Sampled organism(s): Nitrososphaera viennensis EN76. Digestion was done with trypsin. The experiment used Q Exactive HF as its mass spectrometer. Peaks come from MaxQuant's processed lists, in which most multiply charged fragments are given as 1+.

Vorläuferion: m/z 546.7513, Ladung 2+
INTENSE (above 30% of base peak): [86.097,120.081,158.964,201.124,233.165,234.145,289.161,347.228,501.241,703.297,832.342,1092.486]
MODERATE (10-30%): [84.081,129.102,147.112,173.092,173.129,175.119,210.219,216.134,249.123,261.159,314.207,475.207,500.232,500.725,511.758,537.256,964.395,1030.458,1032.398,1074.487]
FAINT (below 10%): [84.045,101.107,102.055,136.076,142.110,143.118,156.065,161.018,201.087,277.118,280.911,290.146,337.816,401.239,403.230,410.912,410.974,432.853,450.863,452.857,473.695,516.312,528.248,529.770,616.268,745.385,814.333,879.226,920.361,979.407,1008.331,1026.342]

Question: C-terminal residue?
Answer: R, that is, arginine.

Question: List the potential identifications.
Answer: LFESDPDNR
Chance of being right: 0.99

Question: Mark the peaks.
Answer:
y1 175.119
y2 289.161
y4 501.241
y5 616.268
y6 703.297
y7 832.342
y8 979.407
b2 261.159
y7-H2O 814.333
a2 233.165
immonium E-H2O 84.045
immonium L/I 86.097
immonium E 102.055
immonium F 120.081

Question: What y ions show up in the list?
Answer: y1, y2, y4, y5, y6, y7 and y8.

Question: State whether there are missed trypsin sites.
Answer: No site was missed.